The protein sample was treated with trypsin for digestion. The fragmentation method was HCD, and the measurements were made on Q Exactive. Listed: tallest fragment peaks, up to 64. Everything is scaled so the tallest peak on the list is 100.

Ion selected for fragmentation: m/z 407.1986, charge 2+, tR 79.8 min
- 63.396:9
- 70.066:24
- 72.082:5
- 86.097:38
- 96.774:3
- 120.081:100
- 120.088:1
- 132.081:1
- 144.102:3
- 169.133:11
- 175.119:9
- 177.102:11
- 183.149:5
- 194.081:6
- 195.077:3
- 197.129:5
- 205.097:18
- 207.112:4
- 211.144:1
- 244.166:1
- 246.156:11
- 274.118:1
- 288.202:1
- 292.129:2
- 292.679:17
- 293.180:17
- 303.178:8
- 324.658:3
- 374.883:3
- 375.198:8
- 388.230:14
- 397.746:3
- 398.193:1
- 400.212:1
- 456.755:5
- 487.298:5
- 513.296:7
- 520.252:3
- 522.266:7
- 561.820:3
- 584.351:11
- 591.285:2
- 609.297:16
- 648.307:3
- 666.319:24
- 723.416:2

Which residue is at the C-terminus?
The residue is arginine (R).

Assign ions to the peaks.
y1 +R at 175.119, y2 +A at 246.156, y3 +E at 375.198, y4 +F at 522.266, y5 +S at 609.297, y6 +G at 666.319, b2 +FG at 205.097, b3 +S at 292.129, y5-H2O at 591.285, y6-H2O at 648.307, y6-H2O²⁺ at 324.658, b3-H2O at 274.118, a2 at 177.102, p-H2O²⁺ at 398.193, imm F at 120.081

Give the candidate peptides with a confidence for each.
FGSFEAR
Confidence in the match: 99%

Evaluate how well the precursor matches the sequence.
The calculated m/z equals 407.1981; accordingly, the error equals +1.2 ppm.

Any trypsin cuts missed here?
No missed sites.

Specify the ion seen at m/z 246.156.
The identity of the m/z 246.156 peak is y2: the last 2 residues (AR), charge 1+.